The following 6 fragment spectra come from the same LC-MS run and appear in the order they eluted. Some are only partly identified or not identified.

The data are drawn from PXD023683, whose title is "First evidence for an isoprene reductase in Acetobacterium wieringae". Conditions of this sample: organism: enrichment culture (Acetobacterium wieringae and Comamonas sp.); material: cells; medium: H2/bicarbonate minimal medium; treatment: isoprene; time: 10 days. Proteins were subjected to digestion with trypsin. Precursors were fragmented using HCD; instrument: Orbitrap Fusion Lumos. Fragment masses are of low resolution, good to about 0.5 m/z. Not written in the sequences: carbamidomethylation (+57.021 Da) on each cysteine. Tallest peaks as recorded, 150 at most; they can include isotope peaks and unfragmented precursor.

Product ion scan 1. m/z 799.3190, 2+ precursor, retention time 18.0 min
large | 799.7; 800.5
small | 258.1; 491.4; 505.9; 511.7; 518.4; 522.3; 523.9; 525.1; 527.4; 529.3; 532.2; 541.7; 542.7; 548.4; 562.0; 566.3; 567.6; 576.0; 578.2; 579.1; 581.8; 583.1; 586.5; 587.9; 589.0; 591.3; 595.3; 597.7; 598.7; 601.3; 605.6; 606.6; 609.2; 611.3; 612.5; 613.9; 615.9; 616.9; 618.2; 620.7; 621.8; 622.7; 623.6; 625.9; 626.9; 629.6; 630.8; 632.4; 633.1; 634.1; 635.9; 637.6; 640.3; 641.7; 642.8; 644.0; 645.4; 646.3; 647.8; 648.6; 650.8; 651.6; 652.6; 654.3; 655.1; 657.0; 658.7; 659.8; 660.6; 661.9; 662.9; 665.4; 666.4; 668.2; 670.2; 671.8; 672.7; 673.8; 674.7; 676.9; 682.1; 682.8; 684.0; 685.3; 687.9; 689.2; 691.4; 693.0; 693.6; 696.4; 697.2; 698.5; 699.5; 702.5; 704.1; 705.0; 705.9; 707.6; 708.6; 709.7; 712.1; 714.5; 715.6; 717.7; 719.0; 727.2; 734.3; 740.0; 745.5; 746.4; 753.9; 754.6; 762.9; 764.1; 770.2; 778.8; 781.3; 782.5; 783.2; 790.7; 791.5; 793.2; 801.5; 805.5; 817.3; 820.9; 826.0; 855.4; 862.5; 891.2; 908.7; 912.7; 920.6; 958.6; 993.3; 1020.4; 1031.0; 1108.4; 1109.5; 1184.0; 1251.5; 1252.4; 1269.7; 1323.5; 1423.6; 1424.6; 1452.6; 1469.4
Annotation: y6 (548.4), b4 (529.3), b5 +C (689.2), b6 +G (746.4), b8 +SC (993.3), b12 (1251.5), prec-H2O^2 (790.7), b12 13C (1252.4)
Potential peptides:
  RNEECGSCGGSGAEK 45%

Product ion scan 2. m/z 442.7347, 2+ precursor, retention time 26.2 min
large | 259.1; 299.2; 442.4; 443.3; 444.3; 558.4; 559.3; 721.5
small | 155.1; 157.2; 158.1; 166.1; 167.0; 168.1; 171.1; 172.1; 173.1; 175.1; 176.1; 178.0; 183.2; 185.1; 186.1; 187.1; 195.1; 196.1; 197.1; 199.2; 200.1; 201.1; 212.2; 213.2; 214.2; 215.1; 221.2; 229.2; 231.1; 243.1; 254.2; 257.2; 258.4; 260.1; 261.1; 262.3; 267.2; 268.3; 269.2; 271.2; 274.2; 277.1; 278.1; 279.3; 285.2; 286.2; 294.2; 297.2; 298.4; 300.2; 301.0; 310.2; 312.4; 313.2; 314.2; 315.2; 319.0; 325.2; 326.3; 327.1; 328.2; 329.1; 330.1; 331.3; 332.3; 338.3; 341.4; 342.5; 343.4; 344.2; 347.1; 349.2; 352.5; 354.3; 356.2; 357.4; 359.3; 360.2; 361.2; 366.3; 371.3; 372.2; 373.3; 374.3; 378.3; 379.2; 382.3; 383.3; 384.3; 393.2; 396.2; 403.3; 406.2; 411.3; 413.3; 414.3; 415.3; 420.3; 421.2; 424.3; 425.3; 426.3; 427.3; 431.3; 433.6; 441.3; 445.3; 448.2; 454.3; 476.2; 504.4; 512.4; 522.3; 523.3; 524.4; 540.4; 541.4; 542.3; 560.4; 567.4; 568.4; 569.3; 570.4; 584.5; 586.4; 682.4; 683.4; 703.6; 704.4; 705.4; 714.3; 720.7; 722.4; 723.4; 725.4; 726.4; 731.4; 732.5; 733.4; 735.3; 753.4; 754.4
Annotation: y1 +R (175.1), y2 +V (274.2), y3 +V (373.3), y5 +NA (558.4), y6 +Y (721.5), b2 +YY (327.1), y2-NH3 (257.2), y3-NH3 (356.2), y5-NH3 (541.4), y6-NH3 (704.4), b3-NH3 (424.3), a2 (299.2), a6 (682.4), y3-NH3 13C (357.4), y3 13C (374.3), y5-NH3 13C (542.3), y5 13C (559.3), y6-NH3 13C (705.4), y6 13C (722.4)
Potential peptides:
  YYNAVVR 80%

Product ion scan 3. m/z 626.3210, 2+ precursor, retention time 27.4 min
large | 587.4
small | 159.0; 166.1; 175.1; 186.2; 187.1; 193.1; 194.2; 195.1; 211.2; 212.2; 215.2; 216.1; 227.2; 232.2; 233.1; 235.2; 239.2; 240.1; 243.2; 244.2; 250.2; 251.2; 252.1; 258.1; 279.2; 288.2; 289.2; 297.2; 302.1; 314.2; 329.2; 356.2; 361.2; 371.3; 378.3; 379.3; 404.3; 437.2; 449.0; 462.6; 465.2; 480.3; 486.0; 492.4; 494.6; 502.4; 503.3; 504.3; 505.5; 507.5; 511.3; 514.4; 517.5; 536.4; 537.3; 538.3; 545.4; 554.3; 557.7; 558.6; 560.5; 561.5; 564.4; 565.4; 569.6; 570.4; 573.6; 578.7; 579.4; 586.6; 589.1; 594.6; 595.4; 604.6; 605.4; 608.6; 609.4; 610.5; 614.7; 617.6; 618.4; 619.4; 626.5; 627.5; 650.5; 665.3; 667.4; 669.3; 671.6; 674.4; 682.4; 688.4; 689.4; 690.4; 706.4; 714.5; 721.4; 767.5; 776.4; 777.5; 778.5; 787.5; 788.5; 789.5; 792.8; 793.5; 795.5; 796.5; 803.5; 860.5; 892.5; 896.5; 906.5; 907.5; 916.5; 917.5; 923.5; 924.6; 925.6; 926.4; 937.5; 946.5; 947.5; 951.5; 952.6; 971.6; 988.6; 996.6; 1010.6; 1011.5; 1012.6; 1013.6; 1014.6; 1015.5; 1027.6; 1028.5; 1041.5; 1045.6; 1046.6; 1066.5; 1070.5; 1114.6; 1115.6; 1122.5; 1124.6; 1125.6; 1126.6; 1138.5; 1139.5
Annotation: y8 (1013.6), b2 +HT (239.2), b6-H2O (689.4), prec-H2O^2 (617.6), b6-H2O 13C (690.4), y8 13C (1014.6)
Potential peptides:
  HTPEIEQELR 90%

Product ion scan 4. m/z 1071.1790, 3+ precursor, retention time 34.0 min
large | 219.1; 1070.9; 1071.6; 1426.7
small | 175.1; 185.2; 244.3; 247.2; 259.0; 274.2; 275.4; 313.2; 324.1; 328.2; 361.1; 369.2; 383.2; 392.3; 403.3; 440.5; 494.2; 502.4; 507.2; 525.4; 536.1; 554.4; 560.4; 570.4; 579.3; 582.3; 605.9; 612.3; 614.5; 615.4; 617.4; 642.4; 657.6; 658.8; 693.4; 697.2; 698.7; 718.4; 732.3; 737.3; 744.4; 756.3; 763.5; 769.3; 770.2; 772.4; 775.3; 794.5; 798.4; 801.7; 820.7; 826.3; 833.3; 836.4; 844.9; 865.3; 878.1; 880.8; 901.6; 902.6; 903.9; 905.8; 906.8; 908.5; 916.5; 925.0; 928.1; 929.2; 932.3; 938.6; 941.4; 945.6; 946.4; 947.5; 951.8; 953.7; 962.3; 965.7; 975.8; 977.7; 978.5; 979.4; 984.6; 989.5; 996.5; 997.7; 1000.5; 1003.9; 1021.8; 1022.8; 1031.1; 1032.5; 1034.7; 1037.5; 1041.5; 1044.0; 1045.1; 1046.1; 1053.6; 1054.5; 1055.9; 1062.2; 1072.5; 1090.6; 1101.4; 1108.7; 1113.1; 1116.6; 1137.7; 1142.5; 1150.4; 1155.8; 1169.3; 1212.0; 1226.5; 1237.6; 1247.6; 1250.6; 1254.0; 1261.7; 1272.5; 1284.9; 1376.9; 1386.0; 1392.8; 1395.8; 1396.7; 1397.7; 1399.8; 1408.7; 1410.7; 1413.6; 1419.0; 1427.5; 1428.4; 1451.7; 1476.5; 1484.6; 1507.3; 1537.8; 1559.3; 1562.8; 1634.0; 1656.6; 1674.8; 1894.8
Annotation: no assignments
Potential peptides: not identified

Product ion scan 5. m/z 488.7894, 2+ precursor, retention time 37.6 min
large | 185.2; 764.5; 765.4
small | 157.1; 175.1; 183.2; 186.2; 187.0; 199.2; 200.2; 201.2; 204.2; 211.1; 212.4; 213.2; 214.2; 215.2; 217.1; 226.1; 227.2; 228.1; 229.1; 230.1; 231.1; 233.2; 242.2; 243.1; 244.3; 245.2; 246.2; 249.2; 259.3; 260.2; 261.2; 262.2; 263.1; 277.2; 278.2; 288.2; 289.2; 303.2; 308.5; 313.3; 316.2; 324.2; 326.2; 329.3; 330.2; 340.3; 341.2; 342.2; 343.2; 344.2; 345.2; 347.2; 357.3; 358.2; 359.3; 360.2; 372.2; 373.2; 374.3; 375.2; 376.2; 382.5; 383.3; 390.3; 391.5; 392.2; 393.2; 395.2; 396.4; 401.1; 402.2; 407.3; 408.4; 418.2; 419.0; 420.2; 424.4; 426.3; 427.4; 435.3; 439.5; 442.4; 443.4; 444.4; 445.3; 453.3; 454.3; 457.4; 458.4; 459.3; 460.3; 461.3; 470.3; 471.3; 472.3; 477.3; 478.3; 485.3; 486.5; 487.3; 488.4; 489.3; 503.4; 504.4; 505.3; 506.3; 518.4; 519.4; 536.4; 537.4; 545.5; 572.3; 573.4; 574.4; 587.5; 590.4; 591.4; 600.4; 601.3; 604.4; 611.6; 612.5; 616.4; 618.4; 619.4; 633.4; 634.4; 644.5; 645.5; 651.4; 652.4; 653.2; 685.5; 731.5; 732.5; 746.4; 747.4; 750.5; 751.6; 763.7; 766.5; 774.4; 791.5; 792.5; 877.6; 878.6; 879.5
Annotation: y2 +LK (260.2), y3 +F (407.3), y4 +E (536.4), y5 +D (651.4), y6 +L (764.5), y7 +I (877.6), b2 +VI (213.2), y4-H2O (518.4), a2 (185.2), y3 13C (408.4), y4-H2O 13C (519.4), y4 13C (537.4), y5 13C (652.4), y6 13C (765.4), y7 13C (878.6)
Potential peptides:
  VILDEFLK 95%

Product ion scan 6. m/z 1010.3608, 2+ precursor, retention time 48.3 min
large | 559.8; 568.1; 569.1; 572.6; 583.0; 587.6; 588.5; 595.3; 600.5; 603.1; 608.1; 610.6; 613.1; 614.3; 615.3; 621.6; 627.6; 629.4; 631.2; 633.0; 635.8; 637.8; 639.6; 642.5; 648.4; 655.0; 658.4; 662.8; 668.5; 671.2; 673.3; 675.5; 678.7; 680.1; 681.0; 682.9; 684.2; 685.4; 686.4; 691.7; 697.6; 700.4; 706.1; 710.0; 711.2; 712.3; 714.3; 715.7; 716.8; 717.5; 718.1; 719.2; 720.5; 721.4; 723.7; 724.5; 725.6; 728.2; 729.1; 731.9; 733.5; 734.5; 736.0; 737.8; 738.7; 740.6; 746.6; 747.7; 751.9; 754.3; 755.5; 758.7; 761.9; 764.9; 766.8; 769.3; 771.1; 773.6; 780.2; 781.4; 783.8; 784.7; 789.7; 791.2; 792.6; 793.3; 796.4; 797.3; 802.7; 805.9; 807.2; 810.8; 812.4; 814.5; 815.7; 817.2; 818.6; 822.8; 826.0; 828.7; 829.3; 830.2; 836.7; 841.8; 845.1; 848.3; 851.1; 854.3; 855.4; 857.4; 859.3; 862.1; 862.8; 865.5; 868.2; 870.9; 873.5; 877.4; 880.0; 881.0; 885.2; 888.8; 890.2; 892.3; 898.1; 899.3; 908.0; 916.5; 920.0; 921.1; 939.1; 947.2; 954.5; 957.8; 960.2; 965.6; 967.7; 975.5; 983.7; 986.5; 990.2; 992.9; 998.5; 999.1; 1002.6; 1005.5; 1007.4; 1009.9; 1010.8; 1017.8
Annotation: no assignments
Potential peptides: unidentified